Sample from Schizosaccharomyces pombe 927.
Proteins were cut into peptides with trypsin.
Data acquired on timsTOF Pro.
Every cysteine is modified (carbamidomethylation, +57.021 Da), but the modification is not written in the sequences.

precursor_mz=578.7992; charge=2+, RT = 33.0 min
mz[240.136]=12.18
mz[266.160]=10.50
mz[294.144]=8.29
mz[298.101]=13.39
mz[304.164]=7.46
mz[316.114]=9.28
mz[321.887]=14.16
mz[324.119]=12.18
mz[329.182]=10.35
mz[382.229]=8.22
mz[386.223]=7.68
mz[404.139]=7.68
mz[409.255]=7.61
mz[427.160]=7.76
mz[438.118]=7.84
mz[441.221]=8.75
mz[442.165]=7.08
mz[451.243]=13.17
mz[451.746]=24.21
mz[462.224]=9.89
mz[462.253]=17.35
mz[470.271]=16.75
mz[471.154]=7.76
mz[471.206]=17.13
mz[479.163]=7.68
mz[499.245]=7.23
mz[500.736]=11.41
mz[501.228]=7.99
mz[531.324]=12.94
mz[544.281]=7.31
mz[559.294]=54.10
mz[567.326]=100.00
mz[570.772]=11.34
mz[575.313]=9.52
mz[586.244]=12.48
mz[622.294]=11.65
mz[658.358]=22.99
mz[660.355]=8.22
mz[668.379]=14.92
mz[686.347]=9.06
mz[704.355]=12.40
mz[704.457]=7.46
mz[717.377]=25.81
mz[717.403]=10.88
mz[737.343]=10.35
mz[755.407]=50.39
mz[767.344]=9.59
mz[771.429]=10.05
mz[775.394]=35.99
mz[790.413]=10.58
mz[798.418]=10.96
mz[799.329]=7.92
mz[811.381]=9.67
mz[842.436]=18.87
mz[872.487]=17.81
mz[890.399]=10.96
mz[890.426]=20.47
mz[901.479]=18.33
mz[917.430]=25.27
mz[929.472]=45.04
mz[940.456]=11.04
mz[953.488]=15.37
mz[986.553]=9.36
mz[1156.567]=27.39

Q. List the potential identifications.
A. LNSSSTPPTPR
P(correct): 99%

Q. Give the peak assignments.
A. 470.271 [y4] | 567.326 [y5] | 668.379 [y6] | 755.407 [y7] | 842.436 [y8] | 929.472 [y9]

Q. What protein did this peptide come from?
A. GTPase-activating protein gyp7 (gyp7, Q9UUH7), residues 239 to 249.

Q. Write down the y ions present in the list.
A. y4, y5, y6, y7, y8 and y9.

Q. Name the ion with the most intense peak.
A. m/z 567.326 is assigned as y5, that is, the last 5 residues (PPTPR), charge 1+.

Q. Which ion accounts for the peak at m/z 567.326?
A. For m/z 567.326, the assignment is y5: the last 5 residues (PPTPR), charge 1+.